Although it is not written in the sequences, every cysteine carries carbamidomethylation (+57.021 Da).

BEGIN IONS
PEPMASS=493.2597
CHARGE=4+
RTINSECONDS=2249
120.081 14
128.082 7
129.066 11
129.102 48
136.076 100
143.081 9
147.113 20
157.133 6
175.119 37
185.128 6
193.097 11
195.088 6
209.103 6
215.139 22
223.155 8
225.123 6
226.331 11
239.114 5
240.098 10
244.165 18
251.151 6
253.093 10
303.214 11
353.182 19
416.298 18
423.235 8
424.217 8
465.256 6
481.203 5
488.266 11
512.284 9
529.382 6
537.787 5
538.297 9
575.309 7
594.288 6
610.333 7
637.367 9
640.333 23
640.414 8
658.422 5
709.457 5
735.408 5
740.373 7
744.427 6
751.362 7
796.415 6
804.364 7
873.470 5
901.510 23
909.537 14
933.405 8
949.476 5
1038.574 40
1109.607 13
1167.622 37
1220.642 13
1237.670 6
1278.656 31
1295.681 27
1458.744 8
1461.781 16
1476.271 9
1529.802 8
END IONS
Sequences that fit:
1. QQLAAYQEEAERLHKR: secure
Molecular formula: C84H136N28O27
Monoisotopic mass: 1969.0130 Da
Share of listed intensity explained: 48%
Cleavages seen: 8 of 15
Source protein: Homer protein homolog 1 (Homer1, Q9Z214)
Species: Rattus norvegicus
Order not shown by the fragments: Q1-A5, A10-E11, R12-H14
Assigned peaks: immonium Y at 136.076; internal AA at 143.081; internal LA-CO at 157.133; y1 at 175.119; internal LA at 185.128; internal LH-CO at 223.155; b2-H2O at 239.114; b2-NH3 at 240.098; internal LH at 251.151; y2 at 303.214; b3-NH3 at 353.182; b4-H2O at 423.235; b4-NH3 at 424.217; b5 at 512.284; y9-H2O++ at 575.309; y5 at 709.457; y7 at 909.537; y8 at 1038.574; y9 at 1167.622; y10-NH3 at 1278.656; y10 at 1295.681; y11 at 1458.744
Another precursor seems to contribute: ELQAHGADELLKR, charge 3, m/z 493.93; its peaks: y3 at 416.298; y4 at 529.382; y5 at 658.422; y8 at 901.510; y10 at 1109.607; y11 at 1237.670

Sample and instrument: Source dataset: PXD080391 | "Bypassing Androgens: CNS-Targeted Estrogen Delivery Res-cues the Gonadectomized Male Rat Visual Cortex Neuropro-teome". Organism: Rattus norvegicus. Sample details: strain: Brown Norway; material: visual cortex. Cleaved with trypsin. Tandem mass spectra were obtained on Orbitrap Exploris 480.